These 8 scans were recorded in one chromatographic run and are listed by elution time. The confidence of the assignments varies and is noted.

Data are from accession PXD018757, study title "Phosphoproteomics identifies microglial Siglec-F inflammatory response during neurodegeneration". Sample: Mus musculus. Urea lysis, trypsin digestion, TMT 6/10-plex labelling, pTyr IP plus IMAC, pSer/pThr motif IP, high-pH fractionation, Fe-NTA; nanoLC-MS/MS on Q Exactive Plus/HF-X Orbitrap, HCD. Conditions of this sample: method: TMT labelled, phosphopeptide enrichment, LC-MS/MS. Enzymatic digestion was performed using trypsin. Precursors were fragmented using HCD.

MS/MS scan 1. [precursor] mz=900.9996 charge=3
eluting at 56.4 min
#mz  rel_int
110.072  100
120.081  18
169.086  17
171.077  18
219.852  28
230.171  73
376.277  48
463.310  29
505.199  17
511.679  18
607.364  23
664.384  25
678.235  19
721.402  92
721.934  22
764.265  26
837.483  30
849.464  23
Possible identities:
* [+42.0106]-MHGHGGYDS[+79.9663]DFS[+79.9663]DDEQGGGSSK[+229.1629], 40%
* [+42.0106]-MHGHGGY[+79.9663]DS[+79.9663]DFSDDEQGGGSSK[+229.1629], 25%
* [+42.0106]-MHGHGGY[+79.9663]DSDFS[+79.9663]DDEQGGGSSK[+229.1629], 20%
Assignments under the best match: imm(H) (110.072), imm(F) (120.081), tag ion (230.171), y1 (376.277), y2 (463.310), b4 (505.199), y4 (607.364), y5 (664.384), y6 (721.402), y7 (849.464)

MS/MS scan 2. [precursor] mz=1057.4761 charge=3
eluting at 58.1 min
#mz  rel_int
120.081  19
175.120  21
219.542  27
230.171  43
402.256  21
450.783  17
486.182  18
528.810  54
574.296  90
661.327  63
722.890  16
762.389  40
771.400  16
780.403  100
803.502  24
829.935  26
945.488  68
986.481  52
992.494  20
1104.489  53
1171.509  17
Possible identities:
* [+229.1629]-SK[+229.1629]EPSS[+79.9663]PGTDDVFT[+79.9663]PGSSDSPSSQR, 60%
* [+229.1629]-SK[+229.1629]EPS[+79.9663]SPGTDDVFT[+79.9663]PGSSDSPSSQR, 15%
* anything else, 25%
Assignments under the best match: imm(F) (120.081), y1 (175.120), tag ion (230.171), b3++ (402.256), b4++ (450.783), PGTDD internal (486.182), b6-H3PO4++ (528.810), y5 (574.296), y6 (661.327), b11-H3PO4++ (771.400), b3 (803.502), y11 (1104.489)

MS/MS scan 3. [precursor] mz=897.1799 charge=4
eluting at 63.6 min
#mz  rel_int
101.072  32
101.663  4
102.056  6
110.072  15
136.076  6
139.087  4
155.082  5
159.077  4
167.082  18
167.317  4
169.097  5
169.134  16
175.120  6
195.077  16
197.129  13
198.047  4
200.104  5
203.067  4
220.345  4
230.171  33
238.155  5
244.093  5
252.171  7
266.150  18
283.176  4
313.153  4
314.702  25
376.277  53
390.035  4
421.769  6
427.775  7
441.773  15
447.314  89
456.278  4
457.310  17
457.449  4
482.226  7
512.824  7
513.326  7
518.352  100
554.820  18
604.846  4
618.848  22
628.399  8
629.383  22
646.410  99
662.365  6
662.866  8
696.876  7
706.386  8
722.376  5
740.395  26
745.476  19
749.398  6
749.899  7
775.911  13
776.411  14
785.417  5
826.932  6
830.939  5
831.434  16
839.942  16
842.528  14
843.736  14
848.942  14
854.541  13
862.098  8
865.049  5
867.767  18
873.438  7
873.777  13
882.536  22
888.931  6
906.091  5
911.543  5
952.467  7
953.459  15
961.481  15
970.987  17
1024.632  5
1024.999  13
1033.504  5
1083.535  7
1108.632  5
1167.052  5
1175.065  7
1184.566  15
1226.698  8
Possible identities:
* [+229.1629]-ARPSQLPEQSS[+79.9663]SAQQNGSVSDIS[+79.9663]PVQAAK[+229.1629], 70%
* [+229.1629]-ARPSQLPEQSSS[+79.9663]AQQNGSVSDIS[+79.9663]PVQAAK[+229.1629], 10%
* [+229.1629]-ARPSQLPEQS[+79.9663]SSAQQNGSVSDIS[+79.9663]PVQAAK[+229.1629], 5%
Assignments under the best match: imm(Q) (101.072), imm(E) (102.056), SA internal (159.077), PV-CO internal (169.134), PV internal (197.129), AQ internal (200.104), SD internal (203.067), tag ion (230.171), PSQ internal (313.153), y1 (376.277), y6++ (421.769), b6++ (441.773), y2 (447.314), y7-H3PO4++ (456.278), b2 (457.310), y8-H3PO4++ (512.824), y8-H3PO4++ isotope (513.326), y3 (518.352), b8++ (554.820), b9++ (618.848), y4-H2O (628.399), y4-NH3 (629.383), y4 (646.410), b10++ (662.365), b10++ isotope (662.866), b11-H3PO4++ (696.876), b12-H3PO4++ (740.395), y5 (745.476), b13-H3PO4++ (775.911), b13-H3PO4++ isotope (776.411), b14-H3PO4++ (839.942), y6 (842.528), a6 (854.541), b6 (882.536), b14++ (888.931), y7-H3PO4 (911.543), y8-H3PO4 (1024.632), b8 (1108.632), b20++ (1175.065), y10-H3PO4 (1226.698)

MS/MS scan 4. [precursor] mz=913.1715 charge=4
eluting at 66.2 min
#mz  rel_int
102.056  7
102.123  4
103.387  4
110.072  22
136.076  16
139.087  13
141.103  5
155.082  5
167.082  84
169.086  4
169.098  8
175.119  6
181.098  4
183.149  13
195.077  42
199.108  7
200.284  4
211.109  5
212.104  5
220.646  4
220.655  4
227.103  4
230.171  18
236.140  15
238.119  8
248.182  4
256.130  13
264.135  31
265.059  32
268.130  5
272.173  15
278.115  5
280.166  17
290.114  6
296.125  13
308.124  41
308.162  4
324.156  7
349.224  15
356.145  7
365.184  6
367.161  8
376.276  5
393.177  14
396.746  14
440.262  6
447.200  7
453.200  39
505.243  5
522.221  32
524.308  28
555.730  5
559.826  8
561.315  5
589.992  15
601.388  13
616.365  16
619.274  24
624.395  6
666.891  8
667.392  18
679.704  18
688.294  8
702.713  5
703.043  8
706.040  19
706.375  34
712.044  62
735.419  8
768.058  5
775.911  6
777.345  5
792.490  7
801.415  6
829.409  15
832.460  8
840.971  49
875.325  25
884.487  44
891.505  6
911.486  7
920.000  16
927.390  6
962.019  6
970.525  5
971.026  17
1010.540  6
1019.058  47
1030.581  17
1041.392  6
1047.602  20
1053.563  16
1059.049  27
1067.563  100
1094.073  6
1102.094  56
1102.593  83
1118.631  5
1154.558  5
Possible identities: not identified

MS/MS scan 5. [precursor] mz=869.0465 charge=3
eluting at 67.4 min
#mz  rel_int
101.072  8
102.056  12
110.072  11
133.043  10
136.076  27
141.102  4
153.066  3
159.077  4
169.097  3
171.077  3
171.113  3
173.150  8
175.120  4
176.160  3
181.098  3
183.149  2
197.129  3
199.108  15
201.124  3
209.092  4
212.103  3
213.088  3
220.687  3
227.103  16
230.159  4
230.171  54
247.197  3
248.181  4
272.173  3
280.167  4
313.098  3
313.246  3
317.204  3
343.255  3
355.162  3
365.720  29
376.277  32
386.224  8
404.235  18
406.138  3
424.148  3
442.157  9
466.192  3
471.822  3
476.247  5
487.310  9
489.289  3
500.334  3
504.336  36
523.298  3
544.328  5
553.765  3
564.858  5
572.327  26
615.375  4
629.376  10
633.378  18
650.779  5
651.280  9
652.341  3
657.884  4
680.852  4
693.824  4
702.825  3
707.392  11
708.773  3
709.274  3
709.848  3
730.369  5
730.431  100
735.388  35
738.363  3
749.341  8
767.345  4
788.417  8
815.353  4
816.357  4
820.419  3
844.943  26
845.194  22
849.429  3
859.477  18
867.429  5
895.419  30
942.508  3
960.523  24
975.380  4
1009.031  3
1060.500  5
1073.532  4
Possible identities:
* [+229.1629]-SSPAYC[+57.0215]TS[+79.9663]SS[+79.9663]DITEPEQK[+229.1629], 25%
* [+229.1629]-SSPAYC[+57.0215]TS[+79.9663]S[+79.9663]SDITEPEQK[+229.1629], 20%
* [+229.1629]-SSPAYC[+57.0215]TSS[+79.9663]S[+79.9663]DITEPEQK[+229.1629], 15%
* [+229.1629]-SSPAYC[+57.0215]T[+79.9663]S[+79.9663]SSDITEPEQK[+229.1629], 10%
* anything else, 30%
Assignments under the best match: imm(Q) (101.072), imm(E) (102.056), imm(C(cam)) (133.043), imm(Y) (136.076), PA-CO internal (141.102), PA internal (169.097), EP-CO internal (199.108), EP-H2O internal (209.092), EP internal (227.103), tag ion (230.171), b1 (317.204), PEQ internal (355.162), y4++ (365.720), y1 (376.277), b2-H2O (386.224), b2 (404.235), y2-NH3 (487.310), y2 (504.336), a4 (544.328), b4 (572.327), y3 (633.378), a5 (707.392), y4 (730.431), b5 (735.388), y5 (859.477), a6 (867.429), b6 (895.419), y6-H2O (942.508), y6 (960.523)

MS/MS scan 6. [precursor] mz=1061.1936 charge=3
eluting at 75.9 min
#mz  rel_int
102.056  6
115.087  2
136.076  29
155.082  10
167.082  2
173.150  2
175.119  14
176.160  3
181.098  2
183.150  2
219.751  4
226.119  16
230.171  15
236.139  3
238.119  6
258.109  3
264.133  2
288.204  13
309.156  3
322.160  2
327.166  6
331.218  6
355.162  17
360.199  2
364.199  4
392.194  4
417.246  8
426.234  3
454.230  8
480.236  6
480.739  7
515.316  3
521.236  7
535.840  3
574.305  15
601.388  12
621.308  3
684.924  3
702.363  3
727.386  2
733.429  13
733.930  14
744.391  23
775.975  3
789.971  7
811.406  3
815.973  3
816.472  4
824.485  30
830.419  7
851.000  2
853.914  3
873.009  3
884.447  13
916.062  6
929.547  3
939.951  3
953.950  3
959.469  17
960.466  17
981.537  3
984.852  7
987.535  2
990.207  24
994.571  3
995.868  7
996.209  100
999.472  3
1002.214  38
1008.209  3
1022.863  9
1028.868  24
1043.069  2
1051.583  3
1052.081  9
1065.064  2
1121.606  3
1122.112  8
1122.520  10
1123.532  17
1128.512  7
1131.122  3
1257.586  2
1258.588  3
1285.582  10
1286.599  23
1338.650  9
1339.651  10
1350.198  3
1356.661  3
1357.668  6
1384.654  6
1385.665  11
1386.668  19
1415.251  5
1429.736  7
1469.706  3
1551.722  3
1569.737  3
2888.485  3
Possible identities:
* [+229.1629]-ERPK[+229.1629]TPPSNLS[+79.9663]PIEDAS[+79.9663]PTEELR, 99%
Intensity explained: 25%
Assignments: imm(E) (102.056), y1 (175.119), tag ion (230.171), y2 (288.204), a1 (331.218), y3 (417.246), b2 (515.316), b5++ (535.840), y11-H3PO4++ (621.308), b9++ (733.429), b9++ isotope (733.930), y6 (744.391), b10++ (789.971), b11-H3PO4++ (824.485), b12-H3PO4++ (873.009), y8-H3PO4 (884.447), b13-H3PO4++ (929.547), y9-H3PO4 (999.472), b14++ (1043.069), b15-H3PO4++ (1051.583), y10-H3PO4 (1128.512), y12-H3PO4 (1338.650), y12-H3PO4 isotope (1339.651)

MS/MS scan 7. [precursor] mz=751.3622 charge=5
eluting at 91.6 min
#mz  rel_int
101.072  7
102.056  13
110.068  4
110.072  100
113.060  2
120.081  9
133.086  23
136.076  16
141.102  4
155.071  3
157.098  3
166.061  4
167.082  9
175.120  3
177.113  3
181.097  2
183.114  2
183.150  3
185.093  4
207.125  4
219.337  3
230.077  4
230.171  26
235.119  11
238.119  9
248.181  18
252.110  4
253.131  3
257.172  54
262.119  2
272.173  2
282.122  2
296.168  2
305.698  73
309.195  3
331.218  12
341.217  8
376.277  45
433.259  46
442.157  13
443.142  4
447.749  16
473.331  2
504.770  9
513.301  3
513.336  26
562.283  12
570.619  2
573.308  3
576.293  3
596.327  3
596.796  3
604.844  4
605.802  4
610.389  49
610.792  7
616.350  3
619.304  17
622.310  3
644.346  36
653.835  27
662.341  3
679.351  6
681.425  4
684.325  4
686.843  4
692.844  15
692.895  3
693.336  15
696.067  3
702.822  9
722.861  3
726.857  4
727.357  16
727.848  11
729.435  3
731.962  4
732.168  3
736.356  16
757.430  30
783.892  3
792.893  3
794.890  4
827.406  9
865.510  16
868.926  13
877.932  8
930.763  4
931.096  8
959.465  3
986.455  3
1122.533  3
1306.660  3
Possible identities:
* [+229.1629]-TPSELHNDNFSLS[+79.9663]TIAEGSHPNDDPSAPHK[+229.1629], 55%
* [+229.1629]-TPSELHNDNFS[+79.9663]LSTIAEGSHPNDDPSAPHK[+229.1629], 35%
* [+229.1629]-TPSELHNDNFSLST[+79.9663]IAEGSHPNDDPSAPHK[+229.1629], 5%
Assignments under the best match: imm(E) (102.056), imm(H) (110.072), imm(F) (120.081), PS-CO internal (157.098), PS-H2O internal (167.082), PS internal (185.093), HP-CO internal (207.125), ND internal (230.077), tag ion (230.171), HP internal (235.119), HN internal (252.110), y2++ (257.172), NF internal (262.119), GSH internal (282.122), y3++ (305.698), b1 (331.218), y4++ (341.217), y1 (376.277), y6++ (433.259), PNDD internal (442.157), b6++ (447.749), b7++ (504.770), y2 (513.336), b8++ (562.283), y9-NH3++ (596.796), y3 (610.389), b9-NH3++ (610.792), a4 (616.350), b9++ (619.304), b4 (644.346), y10++ (653.835), y4 (681.425), b10-NH3++ (684.325), b10++ (692.844), b11-H2O++ (727.357), b11-NH3++ (727.848), a5 (729.435), b11++ (736.356), b5 (757.430), b12-H2O++ (783.892), b12++ (792.893), b13-H3PO4++ (827.406), y6 (865.510), b14-H3PO4++ (877.932), y10 (1306.660)

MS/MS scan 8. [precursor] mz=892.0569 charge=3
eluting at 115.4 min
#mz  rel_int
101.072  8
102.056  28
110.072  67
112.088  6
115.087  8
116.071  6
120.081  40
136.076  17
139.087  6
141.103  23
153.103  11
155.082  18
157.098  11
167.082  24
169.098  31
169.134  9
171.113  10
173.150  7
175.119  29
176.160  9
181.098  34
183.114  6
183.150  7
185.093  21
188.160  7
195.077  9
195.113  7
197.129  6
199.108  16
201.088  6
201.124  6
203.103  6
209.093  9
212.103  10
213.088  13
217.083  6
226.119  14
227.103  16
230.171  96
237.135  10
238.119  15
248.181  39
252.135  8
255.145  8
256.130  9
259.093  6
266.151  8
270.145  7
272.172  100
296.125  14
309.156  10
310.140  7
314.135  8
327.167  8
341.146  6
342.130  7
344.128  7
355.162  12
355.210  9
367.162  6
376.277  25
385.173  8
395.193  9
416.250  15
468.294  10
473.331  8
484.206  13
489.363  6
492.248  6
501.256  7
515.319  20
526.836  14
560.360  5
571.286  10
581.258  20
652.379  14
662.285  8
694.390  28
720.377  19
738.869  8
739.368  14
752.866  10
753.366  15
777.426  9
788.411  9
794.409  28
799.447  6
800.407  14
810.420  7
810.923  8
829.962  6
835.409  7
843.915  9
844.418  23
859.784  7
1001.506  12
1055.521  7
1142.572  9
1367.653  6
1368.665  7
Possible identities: unassigned